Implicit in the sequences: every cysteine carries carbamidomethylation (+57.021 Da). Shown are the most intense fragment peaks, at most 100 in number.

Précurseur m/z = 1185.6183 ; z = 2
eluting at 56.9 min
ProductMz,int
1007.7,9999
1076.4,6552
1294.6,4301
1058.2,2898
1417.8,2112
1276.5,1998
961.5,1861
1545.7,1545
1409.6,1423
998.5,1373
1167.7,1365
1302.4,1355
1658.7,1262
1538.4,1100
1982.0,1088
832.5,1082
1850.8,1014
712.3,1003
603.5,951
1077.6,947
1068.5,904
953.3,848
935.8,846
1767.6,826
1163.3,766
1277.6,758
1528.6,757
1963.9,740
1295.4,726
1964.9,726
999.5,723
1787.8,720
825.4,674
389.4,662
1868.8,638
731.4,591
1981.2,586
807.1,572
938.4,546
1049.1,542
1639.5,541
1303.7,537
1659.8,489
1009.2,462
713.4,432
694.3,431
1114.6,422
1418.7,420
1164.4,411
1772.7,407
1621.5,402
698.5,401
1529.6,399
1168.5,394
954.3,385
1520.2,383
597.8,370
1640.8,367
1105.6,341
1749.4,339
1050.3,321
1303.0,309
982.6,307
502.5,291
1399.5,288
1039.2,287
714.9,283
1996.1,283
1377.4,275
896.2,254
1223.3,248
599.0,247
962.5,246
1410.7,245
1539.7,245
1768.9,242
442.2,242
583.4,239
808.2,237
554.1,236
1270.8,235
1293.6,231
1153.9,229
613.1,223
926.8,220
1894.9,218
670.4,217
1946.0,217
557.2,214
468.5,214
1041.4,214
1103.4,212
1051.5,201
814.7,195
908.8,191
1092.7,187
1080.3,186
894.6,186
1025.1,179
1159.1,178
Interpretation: AALTPEELQDLIDETQTLIEK
Conf.: firm, 99%
Alternatives: none
Modified residues: none
Molecular formula: C103H172N24O39
Error: +0.3 ppm
Bond coverage: 15 of 20
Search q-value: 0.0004
Annotated peaks:
603.5 → y5
731.4 → y6
832.5 → y7
961.5 → y8
1076.4 → y9
1302.4 → y11
1417.8 → y12
1545.7 → y13
1658.7 → y14
1787.8 → y15
1007.7 → y17^2
1058.2 → y18^2
1114.6 → y19^2
583.4 → b6
712.3 → b7
825.4 → b8
953.3 → b9
1068.5 → b10
1294.6 → b12
1409.6 → b13
1538.4 → b14
1767.6 → b16
1868.8 → b17
1982.0 → b18
1640.8 → y14-H2O
998.5 → y17-H2O^2
694.3 → b7-H2O
1050.3 → b10-H2O
1276.5 → b12-H2O
1850.8 → b17-H2O
1963.9 → b18-H2O
954.3 → b9 13C
962.5 → y8 13C
1077.6 → y9 13C
1410.7 → b13 13C
1418.7 → y12 13C
1659.8 → y14 13C

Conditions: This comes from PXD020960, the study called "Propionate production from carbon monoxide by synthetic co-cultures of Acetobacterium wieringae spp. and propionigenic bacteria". Organisms in this study: Acetobacterium wieringae and Anaerotignum neopropionicum DSM 3847. Recorded for this sample: strain: Acetobacterium wieringae strain JM + Anaerotignum neopropionicum DSM 3847; material: cell pellet; treatment: carbon monoxide with 20 mM acetate; medium: basal medium with 1 mM formate, 0.1 g/L yeast extract, 20 mM acetate, CO/N2/CO2 (50:30:20) headspace; time: day 15; extract: SDS lysate, in-gel trypsin digest; fraction: gel slice 1. Proteolytic enzyme: trypsin. Spectra were acquired by CID fragmentation; the instrument was LTQ Orbitrap. The fragment scans are low resolution (about ±0.5 m/z).